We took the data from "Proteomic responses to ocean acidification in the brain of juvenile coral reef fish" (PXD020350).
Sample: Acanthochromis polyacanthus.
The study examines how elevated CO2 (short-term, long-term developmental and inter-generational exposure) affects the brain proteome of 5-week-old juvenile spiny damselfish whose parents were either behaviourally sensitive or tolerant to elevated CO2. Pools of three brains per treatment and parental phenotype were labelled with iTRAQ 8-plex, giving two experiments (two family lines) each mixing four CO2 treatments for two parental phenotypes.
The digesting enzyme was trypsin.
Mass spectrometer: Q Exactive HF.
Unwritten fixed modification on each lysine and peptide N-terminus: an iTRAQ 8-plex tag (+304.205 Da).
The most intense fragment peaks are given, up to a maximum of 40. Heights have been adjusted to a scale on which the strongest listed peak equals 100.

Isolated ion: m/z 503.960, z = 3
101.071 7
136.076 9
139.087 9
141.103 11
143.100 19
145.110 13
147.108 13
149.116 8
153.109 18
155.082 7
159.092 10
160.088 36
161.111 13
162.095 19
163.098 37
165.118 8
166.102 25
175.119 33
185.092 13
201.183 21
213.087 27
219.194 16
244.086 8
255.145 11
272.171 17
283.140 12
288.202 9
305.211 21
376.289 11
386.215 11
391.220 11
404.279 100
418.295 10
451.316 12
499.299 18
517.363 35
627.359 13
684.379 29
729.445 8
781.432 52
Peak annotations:
y1: 175.119
y2: 272.171
y3: 386.215
y4: 499.299
y5: 627.359
y6: 684.379
y7: 781.432
y7++: 391.220
b1: 404.279
b2: 517.363
b4: 729.445
y2-NH3: 255.145
a1: 376.289
int. PG: 155.082
int. PD-CO: 185.092
int. PD: 213.087
int. PGQ: 283.140
immonium Q: 101.071
tag ion: 305.211
Proposed sequence: VIPDPGQINPR
Confidence in the match: 0.99
Modified residues: only the fixed ones
Chemical formula: C60[13C]7H112N19[15N]O19
Calculated monoisotopic mass: 1508.8618 Da
Matched intensity: 57%
Bond coverage: 9 of 10
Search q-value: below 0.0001
Species: Acanthochromis polyacanthus
Stretches of unproven order: P3-D4